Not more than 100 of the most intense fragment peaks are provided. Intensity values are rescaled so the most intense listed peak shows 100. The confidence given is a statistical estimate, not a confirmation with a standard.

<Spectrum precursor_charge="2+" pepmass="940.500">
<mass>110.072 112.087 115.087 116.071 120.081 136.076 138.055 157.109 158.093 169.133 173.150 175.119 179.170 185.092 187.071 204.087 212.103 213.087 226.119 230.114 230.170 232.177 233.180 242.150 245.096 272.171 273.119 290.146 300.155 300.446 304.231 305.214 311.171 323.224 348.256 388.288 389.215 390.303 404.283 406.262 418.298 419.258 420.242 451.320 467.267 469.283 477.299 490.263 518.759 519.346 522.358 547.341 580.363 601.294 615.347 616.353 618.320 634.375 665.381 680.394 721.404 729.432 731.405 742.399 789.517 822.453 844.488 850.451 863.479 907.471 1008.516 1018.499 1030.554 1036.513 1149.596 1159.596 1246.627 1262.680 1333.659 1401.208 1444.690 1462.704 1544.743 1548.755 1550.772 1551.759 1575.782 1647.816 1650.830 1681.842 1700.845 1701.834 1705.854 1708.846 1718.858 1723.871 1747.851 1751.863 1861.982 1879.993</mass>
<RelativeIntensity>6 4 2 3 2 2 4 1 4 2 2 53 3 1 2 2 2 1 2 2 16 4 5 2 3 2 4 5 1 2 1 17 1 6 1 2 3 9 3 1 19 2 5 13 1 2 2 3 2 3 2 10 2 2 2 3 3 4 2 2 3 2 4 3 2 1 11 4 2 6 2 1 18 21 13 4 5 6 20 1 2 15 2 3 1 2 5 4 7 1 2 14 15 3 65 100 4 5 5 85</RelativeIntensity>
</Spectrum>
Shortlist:
1. (+304.21)-LESSEGEIIQTVDR (very high, 99%)
Formula: C73[13C]7H135N19[15N]2O30; Theoretical neutral mass: 1878.9859 Da; Species: Homo sapiens; Measured neutral mass: 1878.985 Da; Order not shown by the fragments: none
Peak assignments: 112.087 imm(R-NH3), 157.109 y1-H2O, 158.093 y1-NH3, 175.119 y1, 273.119 y2-NH3, 290.146 y2, 300.155 int GEI, 305.214 tag ion, 389.215 y3, 390.303 a1, 418.298 b1, 490.263 y4, 519.346 a2, 547.341 b2, 601.294 y5-NH3, 618.320 y5, 634.375 b3, 721.404 b4, 731.405 y6, 822.453 a5, 844.488 y7, 850.451 b5, 907.471 b6, 1008.516 a7, 1018.499 b7-H2O, 1030.554 y9, 1036.513 b7, 1149.596 b8, 1159.596 y10, 1246.627 y11, 1262.680 b9, 1333.659 y12, 1444.690 y13-H2O, 1462.704 y13, 1879.993 parent

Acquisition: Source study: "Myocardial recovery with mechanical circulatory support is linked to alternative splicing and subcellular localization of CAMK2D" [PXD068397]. The sample was sourced from Homo sapiens. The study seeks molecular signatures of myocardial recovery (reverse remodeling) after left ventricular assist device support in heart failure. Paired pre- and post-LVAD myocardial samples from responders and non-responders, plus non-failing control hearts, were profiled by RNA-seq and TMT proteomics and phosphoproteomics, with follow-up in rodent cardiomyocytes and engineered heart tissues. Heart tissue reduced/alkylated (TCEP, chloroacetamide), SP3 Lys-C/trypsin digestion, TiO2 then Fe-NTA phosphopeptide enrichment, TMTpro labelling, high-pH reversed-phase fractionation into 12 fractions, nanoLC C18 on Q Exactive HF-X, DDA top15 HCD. Proteolytic enzyme: trypsin. Mass spectrometer used: Q Exactive HF-X. Charge deconvolution was applied to those fragments whose charge was readable.